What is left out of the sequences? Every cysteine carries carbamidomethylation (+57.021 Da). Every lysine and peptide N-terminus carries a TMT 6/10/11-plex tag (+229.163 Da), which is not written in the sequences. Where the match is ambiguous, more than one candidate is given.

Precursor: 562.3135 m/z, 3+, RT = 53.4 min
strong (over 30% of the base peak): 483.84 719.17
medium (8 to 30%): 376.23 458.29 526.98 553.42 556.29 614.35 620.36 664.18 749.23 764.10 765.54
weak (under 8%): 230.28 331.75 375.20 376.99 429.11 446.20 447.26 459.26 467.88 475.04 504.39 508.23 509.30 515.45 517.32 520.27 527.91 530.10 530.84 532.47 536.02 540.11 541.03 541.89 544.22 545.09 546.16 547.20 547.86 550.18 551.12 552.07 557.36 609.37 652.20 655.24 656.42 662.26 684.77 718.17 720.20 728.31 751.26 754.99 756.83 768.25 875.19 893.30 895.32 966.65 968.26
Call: SETGDSSIFRK - 99%
Mods: only the fixed ones; Chemical formula: C67[13C]8H123N17[15N]2O24; Calculated monoisotopic mass: 1683.9197 Da; Share of listed intensity explained: 47%; Cleavages seen: 5 of 10; Protein match: Signal-induced proliferation-associated 1-like protein 1 (Sipa1l1, Q8C0T5); Residues: 288-298
Explained peaks:
ion	m/z
y1	376.23
y6	966.65
y6 2+	483.84
y9 2+	620.36
b2	446.20
b3	547.20
b5	719.17
b7	893.30
b10 2+	655.24
precursor-H2O 3+	556.29
b5 M+1	720.20

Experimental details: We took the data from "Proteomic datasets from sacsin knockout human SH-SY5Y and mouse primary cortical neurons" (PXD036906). Taxon: Mus musculus. Digestion was done with trypsin. Peptides were fragmented with CID. Fragments were measured at unit resolution, so match them within 0.5 m/z.